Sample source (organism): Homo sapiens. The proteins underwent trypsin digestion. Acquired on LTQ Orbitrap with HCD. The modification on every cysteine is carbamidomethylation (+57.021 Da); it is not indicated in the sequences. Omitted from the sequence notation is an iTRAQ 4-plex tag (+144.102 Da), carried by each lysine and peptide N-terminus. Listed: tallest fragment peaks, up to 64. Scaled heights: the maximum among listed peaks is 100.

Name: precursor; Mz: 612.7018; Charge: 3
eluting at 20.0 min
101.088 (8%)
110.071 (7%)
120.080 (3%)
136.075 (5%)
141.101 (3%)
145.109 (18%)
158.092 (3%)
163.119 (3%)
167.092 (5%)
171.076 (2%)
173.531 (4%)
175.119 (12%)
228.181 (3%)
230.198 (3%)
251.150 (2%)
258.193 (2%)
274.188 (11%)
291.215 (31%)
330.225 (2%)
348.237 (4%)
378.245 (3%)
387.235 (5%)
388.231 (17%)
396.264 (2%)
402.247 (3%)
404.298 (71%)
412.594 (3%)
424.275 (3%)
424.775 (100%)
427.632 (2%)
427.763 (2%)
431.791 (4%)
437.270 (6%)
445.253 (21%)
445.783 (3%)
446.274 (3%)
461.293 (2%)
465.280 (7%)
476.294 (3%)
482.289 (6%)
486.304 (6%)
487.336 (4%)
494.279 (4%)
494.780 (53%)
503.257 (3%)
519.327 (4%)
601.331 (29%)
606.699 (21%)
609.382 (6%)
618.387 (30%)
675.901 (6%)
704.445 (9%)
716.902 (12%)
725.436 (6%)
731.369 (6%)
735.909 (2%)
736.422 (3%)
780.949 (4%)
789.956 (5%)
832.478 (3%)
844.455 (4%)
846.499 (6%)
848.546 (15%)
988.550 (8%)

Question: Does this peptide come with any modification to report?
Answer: Yes, it carries deamidation on N6.

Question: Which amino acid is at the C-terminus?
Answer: K (lysine).

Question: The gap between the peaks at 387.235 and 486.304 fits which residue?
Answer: The two peaks differ by 99.069; this matches valine (V), residue mass 99.068.

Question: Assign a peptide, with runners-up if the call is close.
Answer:
* IEVDKN[+0.9840]GKDLK [firm]

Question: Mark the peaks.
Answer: 424.775 (y5++); 404.298 (y2); 494.780 (b6++); 291.215 (y1); 618.387 (y7++); 601.331 (b4); 606.699 (precursor-H2O+++); 445.253 (int KN[+0.9840]G); 145.109 (cleaved tag); 388.231 (int DK); 848.546 (y5); 716.902 (b9++); 274.188 (y1-NH3); 988.550 (b6); 486.304 (b3); 482.289 (y6++); 609.382 (y7-H2O++); 437.270 (b5++); 725.436 (y9++); 675.901 (y8++); 387.235 (b2); 789.956 (y10++); 519.327 (y3); 780.949 (y10-H2O++); 503.257 (int DKN[+0.9840]); 230.198 (a1); 330.225 (int GK); 396.264 (y4++); 258.193 (b1)

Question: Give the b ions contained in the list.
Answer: b1, b2, b3, b4, b5, b6 and b9.

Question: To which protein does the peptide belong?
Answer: Versican core protein (VCAN, P13611), residues 69 to 79.

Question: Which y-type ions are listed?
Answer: y1, y2, y3, y4, y5, y6, y7, y8, y9 and y10.

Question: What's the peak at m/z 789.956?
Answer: The ion observed at m/z 789.956 is y10++. It represents the last 10 residues (EVDKNGKDLK), charge 2+.